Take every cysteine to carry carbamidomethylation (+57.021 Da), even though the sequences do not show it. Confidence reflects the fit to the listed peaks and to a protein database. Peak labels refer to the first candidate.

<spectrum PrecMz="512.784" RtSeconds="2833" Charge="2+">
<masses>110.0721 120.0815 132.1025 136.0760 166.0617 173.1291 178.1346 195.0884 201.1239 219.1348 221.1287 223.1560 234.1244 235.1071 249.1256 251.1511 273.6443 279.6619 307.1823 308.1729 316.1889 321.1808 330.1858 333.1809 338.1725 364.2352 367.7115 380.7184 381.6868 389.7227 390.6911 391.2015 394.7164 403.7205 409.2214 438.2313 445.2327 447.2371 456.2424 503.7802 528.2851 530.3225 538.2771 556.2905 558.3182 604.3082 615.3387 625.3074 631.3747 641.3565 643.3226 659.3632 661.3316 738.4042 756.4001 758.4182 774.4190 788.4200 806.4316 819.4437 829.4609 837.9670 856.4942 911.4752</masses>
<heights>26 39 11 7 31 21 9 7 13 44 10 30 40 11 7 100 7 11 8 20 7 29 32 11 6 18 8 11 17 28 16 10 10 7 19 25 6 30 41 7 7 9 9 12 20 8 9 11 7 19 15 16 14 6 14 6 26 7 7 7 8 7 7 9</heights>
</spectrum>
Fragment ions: 132.1025 y1; 219.1348 y2; 604.3082 y5; 661.3316 y6; 774.4190 y7; 911.4752 y8; 456.2424 y8++; 251.1511 b2; 364.2352 b3; 558.3182 b5; 279.6619 b5++; 659.3632 b6; 330.1858 b6++; 806.4316 b7; 403.7205 b7++; 447.2371 b8++; 201.1239 y2-H2O; 643.3226 y6-H2O; 756.4001 y7-H2O; 641.3565 b6-H2O; 321.1808 b6-H2O++; 788.4200 b7-H2O; 394.7164 b7-H2O++; 438.2313 b8-H2O++; 223.1560 a2; 530.3225 a5; 503.7802 p-H2O++; 195.0884 GH internal; 221.1287 TF-CO internal; 235.1071 FS internal; 249.1256 TF internal; 308.1729 HLG internal; 409.2214 LGHT internal; 445.2327 HLGH internal; 110.0721 imm(H); 120.0815 imm(F)
ID: LHLGHTFSL 99%
Modified residues: none | Source protein: Leucine--tRNA ligase, cytoplasmic (LARS1, Q9P2J5) | Protein's organism: Homo sapiens | Precursor neutral mass: 1023.553 Da

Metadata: This sample is of Homo sapiens origin. Fragmentation used: HCD.